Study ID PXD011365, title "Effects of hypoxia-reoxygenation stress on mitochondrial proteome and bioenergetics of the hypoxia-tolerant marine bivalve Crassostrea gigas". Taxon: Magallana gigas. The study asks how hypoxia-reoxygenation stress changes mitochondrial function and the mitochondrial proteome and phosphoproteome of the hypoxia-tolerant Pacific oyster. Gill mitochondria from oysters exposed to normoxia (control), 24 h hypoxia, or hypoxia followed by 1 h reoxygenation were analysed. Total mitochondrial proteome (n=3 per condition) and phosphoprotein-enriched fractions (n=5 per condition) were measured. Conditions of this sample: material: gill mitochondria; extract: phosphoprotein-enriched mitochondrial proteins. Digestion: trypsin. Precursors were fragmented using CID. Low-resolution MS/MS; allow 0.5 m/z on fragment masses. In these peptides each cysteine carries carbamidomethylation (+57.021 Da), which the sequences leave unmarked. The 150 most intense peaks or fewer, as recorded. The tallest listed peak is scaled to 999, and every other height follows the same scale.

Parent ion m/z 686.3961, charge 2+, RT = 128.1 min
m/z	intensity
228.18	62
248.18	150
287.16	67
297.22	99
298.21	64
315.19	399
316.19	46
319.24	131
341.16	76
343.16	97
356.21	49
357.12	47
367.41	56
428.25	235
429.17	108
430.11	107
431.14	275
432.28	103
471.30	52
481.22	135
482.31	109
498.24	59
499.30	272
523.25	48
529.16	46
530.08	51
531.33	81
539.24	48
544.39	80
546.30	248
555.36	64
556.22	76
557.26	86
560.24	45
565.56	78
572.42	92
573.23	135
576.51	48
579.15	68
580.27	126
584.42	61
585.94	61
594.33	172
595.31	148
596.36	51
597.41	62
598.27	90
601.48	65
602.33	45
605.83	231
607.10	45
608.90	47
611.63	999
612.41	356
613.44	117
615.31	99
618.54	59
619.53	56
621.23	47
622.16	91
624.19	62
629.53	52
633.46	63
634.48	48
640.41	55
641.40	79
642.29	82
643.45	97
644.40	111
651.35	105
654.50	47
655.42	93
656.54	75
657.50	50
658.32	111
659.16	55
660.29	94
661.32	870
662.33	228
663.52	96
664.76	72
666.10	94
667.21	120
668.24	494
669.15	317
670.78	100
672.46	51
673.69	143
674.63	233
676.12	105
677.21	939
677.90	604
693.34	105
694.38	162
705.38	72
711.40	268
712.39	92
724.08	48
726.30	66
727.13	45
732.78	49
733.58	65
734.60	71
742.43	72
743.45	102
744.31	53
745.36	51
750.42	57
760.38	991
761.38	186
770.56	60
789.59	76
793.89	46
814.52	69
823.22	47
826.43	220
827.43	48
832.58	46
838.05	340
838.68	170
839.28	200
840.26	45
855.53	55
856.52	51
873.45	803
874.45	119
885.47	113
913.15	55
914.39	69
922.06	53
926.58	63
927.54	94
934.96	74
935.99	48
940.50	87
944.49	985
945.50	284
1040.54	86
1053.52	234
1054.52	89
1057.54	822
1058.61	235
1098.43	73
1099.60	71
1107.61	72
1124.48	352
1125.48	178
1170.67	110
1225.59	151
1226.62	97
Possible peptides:
#1 NSIIALVDNLATK (confidence 99%)
Molecular formula: C60H106N16O20 | Theoretical neutral mass: 1370.7769 Da | Mass error: +0.5 ppm | Backbone bonds with an ion: 11 of 12 | Precursor neutral mass: 1370.778 Da
Fragment annotation: 248.18 [y2], 287.16 [a3], 297.22 [b3-H2O], 315.19 [b3], 319.24 [y3], 428.25 [b4], 432.28 [y4], 471.30 [a5], 481.22 [b5-H2O], 499.30 [b5], 546.30 [y5], 594.33 [b6-H2O], 661.32 [y6], 662.33 [y6 isotope], 677.21 [parent-H2O^2], 693.34 [b7-H2O], 694.38 [b7-NH3], 711.40 [b7], 712.39 [b7 isotope], 742.43 [y7-H2O], 760.38 [y7], 761.38 [y7 isotope], 826.43 [b8], 827.43 [b8 isotope], 855.53 [y8-H2O], 873.45 [y8], 874.45 [y8 isotope], 926.58 [y9-H2O], 940.50 [b9], 944.49 [y9], 945.50 [y9 isotope], 1040.54 [y10-NH3], 1053.52 [b10], 1054.52 [b10 isotope], 1057.54 [y10], 1058.61 [y10 isotope], 1107.61 [b11-NH3], 1124.48 [b11], 1125.48 [b11 isotope], 1170.67 [y11], 1225.59 [b12], 1226.62 [b12 isotope]